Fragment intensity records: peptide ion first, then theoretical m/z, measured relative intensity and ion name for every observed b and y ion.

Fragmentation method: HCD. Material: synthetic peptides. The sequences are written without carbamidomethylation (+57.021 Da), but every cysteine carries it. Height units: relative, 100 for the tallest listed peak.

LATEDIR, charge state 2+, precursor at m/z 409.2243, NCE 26
175.119, 5% "y1"
185.128, 32% "b2"
266.640, 1% "y4++"
286.176, 3% "b3"
288.203, 58% "y2"
317.164, 8% "y5++"
352.682, 1% "y6++"
403.230, 14% "y3"
415.219, 1% "b4"
530.246, 1% "b5"
532.273, 16% "y4"
633.320, 100% "y5"
704.357, 48% "y6"

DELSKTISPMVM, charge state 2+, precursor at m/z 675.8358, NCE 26
150.058, 37% "y1"
245.077, 40% "b2"
249.127, 65% "y2"
358.161, 13% "b3"
380.167, 3% "y3"
437.729, 2% "b8++"
445.193, 9% "b4"
477.220, 46% "y4"
486.256, 77% "b9++"
551.776, 26% "b10++"
553.801, 2% "y10++"
564.252, 24% "y5"
573.288, 4% "b5"
601.310, 18% "b11++"
674.336, 5% "b6"
677.336, 1% "y6"
778.384, 2% "y7"
787.420, 20% "b7"
874.452, 42% "b8"
906.479, 6% "y8"
971.504, 2% "b9"
993.511, 17% "y9"
1102.545, 100% "b10"
1106.595, 8% "y10"
1201.613, 13% "b11"

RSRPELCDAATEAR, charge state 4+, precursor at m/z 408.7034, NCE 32
175.119, 10% "y1"
200.624, 1% "b3++"
238.627, 2% "y4++"
246.156, 21% "y2"
313.672, 10% "b5++"
370.214, 8% "b6++"
375.199, 12% "y3"
450.229, 11% "b7++"
476.246, 22% "y4"
507.743, 100% "b8++"
543.261, 17% "b9++"
547.283, 11% "y5"
578.780, 4% "b10++"
618.321, 1% "y6"

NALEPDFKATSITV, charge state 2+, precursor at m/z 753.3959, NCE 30
118.086, 4% "y1"
186.087, 57% "b2"
219.134, 50% "y2"
299.171, 100% "b3"
332.218, 2% "y3"
428.214, 36% "b4"
525.267, 1% "b5"
539.793, 10% "y10++"
587.791, 1% "b11++"
694.856, 1% "b13++"
719.430, 5% "y7"
787.362, 2% "b7"
866.498, 10% "y8"
981.525, 3% "y9"
986.494, 2% "b9"
1078.578, 73% "y10"
1087.542, 2% "b10"
1174.574, 6% "b11"
1207.620, 14% "y11"
1287.658, 4% "b12"
1320.705, 5% "y12"

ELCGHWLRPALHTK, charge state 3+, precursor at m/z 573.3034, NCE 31
147.113, 24% "y1"
243.134, 12% "b2"
248.160, 34% "y2"
385.219, 9% "y3"
403.165, 5% "b3"
411.751, 8% "y7++"
468.293, 10% "y8++"
629.862, 18% "y10++"
658.373, 72% "y11++"
666.393, 15% "y6"
735.875, 11% "b12++"
738.388, 100% "y12++"
786.399, 12% "b13++"
794.930, 8% "y13++"
822.494, 2% "y7"
935.578, 4% "y8"
1121.658, 4% "y9"
1333.683, 2% "b11"

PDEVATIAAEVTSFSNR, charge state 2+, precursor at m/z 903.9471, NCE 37
175.119, 43% "y1"
213.087, 68% "b2"
342.130, 100% "b3"
376.194, 7% "y3"
441.198, 37% "b4"
512.235, 11% "b5"
523.262, 7% "y4"
610.294, 16% "y5"
711.342, 13% "y6"
810.410, 23% "y7"
939.453, 13% "y8"
1010.490, 44% "y9"
1081.527, 84% "y10"
1194.611, 33% "y11"
1295.659, 43% "y12"
1366.696, 42% "y13"